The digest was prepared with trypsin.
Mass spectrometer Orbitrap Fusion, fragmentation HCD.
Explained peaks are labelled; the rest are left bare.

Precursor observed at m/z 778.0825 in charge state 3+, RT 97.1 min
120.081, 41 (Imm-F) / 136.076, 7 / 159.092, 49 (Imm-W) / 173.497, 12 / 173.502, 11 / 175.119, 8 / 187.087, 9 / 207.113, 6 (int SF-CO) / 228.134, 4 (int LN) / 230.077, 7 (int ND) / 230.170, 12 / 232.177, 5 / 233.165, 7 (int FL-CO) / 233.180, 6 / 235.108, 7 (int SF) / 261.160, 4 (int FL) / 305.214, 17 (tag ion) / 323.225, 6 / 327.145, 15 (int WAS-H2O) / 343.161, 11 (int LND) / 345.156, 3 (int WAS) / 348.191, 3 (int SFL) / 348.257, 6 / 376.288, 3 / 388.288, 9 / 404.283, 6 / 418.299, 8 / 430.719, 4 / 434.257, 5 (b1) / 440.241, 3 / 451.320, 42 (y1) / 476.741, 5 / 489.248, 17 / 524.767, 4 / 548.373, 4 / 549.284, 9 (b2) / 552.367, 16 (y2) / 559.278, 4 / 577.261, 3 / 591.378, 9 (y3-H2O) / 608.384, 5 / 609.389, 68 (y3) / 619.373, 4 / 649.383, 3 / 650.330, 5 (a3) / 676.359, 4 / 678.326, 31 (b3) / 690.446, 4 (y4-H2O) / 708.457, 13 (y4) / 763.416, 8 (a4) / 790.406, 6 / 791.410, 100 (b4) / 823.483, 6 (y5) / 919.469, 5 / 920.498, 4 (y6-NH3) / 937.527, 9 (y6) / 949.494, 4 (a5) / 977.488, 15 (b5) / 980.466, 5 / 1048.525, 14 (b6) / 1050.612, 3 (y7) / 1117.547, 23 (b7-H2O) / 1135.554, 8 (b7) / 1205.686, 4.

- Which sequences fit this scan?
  {"[+304.2071]-EDELWASFLNDVGTK[+304.2071]": "near certain"}